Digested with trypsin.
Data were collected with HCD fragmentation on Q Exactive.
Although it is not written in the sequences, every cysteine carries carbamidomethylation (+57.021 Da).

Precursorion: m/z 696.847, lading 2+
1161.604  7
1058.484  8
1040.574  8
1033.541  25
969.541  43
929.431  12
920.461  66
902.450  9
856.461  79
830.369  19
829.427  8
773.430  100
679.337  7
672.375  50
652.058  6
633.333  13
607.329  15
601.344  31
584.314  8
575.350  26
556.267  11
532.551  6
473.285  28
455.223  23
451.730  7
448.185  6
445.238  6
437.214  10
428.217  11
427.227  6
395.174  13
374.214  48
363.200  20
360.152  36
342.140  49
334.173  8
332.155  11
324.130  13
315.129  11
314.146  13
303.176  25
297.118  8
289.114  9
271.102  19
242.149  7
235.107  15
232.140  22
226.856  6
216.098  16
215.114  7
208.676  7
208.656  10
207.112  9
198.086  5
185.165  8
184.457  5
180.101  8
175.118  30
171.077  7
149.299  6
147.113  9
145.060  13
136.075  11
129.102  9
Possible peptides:
- SGSGALM[Oxidation]TAQVAAGR [0.99]
PTMs: oxidation on M7; Bonds covered: 13 of 14; Measured neutral mass: 1391.679 Da
Peak labels: {"773.430": "y8", "856.461": "y9-CH4SO", "920.461": "y9", "672.375": "y7", "342.140": "b5-H2O", "374.214": "y4", "969.541": "y10-CH4SO", "360.152": "b5", "601.344": "y6", "175.118": "y1", "473.285": "y5", "303.176": "y3", "1033.541": "y10", "455.223": "b6-H2O", "232.140": "y2", "271.102": "b4-H2O", "216.098": "int. SGA", "145.060": "b2", "332.155": "a5", "902.450": "y9-H2O", "289.114": "b4", "584.314": "y6-NH3", "242.149": "int. GAL", "1161.604": "y12", "451.730": "y9-H2O^2+", "215.114": "y2-NH3", "448.185": "int. M[Oxidation]TAQ", "198.086": "int. SGA-H2O"}